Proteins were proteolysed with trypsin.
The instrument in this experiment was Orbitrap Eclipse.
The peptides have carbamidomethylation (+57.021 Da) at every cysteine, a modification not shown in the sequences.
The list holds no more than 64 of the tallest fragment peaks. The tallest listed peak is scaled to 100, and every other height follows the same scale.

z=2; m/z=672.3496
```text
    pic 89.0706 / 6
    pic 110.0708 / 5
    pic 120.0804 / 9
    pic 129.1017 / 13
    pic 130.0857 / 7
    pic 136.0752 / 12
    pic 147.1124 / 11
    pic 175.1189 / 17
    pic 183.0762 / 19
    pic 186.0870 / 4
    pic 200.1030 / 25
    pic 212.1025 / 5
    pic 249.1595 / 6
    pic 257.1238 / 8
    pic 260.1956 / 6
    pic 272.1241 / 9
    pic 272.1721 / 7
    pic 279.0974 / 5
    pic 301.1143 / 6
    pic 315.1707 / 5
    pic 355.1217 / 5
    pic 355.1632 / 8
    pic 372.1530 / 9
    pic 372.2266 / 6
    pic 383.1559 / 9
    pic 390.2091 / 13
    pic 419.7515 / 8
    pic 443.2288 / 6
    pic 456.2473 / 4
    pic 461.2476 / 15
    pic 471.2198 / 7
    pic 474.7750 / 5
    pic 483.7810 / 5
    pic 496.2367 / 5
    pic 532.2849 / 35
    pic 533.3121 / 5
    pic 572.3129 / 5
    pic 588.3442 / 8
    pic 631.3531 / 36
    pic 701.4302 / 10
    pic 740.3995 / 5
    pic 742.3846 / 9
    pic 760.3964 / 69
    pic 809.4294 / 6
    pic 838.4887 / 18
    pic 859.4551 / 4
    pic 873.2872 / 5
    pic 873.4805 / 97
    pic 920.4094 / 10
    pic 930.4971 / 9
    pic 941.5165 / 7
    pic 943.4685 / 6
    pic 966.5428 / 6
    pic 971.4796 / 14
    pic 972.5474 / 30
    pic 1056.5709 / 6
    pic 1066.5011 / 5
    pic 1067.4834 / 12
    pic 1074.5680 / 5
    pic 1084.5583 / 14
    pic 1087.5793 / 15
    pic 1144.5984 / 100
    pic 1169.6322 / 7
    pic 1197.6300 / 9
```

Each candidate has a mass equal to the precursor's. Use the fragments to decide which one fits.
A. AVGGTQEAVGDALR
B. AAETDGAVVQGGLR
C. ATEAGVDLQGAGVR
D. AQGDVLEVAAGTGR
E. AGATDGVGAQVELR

AQGDVLEVAAGTGR, listed as D. Looking at matched b and y ions, we get 1 for A, 2 for B, 1 for C, 14 for D and 3 for E.

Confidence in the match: 0.99
Peak identities: y(1) 175.1189, b(2)-NH3 183.0762, int. QG 186.0870, b(2) 200.1030, b(3) 257.1238, int. GDV 272.1241, int. QGD 301.1143, b(4)-NH3 355.1217, b(4) 372.1530, y(4) 390.2091, a(5) 443.2288, y(5) 461.2476, b(5) 471.2198, y(6) 532.2849, y(7) 631.3531, y(8)-H2O 742.3846, y(8) 760.3964, y(9) 873.4805, y(10) 972.5474, y(11) 1087.5793, y(12) 1144.5984